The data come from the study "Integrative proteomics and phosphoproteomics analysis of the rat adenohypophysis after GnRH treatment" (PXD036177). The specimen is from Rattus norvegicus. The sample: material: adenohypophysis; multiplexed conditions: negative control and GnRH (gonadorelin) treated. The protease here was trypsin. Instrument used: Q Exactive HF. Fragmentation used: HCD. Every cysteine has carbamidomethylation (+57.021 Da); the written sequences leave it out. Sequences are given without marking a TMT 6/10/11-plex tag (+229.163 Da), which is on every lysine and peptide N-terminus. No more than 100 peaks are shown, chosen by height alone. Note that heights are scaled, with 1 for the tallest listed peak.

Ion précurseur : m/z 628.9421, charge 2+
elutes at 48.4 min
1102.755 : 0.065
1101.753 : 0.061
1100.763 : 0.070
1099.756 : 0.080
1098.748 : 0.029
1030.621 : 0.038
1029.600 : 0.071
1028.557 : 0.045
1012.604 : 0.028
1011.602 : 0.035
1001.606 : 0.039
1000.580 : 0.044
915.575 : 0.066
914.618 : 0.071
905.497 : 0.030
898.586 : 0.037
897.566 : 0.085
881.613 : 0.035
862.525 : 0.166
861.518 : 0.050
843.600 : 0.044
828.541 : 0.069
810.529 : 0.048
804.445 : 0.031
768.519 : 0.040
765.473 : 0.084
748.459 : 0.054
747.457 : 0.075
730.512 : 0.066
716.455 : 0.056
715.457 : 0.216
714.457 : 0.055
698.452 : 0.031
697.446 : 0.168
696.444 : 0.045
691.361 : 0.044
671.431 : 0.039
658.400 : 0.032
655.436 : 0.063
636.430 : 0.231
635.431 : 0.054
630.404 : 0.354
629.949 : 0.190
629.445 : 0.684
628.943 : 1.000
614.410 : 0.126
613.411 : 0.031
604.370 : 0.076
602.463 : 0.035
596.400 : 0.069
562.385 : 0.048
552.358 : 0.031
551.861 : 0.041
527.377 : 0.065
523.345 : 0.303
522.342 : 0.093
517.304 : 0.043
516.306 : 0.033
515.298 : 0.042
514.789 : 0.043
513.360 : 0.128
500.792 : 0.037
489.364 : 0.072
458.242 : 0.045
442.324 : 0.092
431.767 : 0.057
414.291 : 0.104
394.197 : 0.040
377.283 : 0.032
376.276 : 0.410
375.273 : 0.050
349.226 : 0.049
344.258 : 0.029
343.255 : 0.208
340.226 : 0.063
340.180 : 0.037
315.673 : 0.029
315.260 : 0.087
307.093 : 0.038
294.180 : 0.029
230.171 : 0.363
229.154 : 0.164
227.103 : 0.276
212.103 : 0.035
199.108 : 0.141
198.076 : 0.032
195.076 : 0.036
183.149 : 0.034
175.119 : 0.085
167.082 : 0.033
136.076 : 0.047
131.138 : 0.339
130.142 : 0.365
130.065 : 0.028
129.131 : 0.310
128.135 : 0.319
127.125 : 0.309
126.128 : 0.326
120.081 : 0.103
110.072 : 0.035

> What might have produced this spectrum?
LAIQLLK
Reliability: probable, 85%
Also possible: LAIQILK (outside chance, 5%); LALQILK (outside chance, 5%)

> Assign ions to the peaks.
628.943 [p++]; 629.445 [p++ isotope]; 376.276 [y(1)]; 130.142 [reporter]; 230.171 [tag ion]; 131.138 [reporter]; 126.128 [reporter]; 128.135 [reporter]; 129.131 [reporter]; 127.125 [reporter]; 343.255 [b(1)]; 629.949 [p++ 2nd isotope]; 414.291 [b(2)]; 315.260 [a(1)]; 489.364 [y(2)]; 914.618 [y(6)]; 730.512 [y(4)]; 527.377 [b(3)]; 655.436 [b(4)]; 843.600 [y(5)]; 768.519 [b(5)]; 881.613 [b(6)]; 377.283 [y(1) isotope]; 344.258 [b(1) isotope]

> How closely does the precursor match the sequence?
The calculated m/z equals 628.9389; accordingly, the error equals +5.0 ppm.

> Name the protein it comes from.
Nucleoporin NUP188 (Nup188, F1LRC6), residues 870 to 876; number of other genes with the same peptide: 3.

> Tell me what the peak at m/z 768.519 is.
m/z 768.519 represents b(5), namely the first 5 residues (LAIQL), charge 1+.

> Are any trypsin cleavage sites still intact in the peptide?
No missed sites.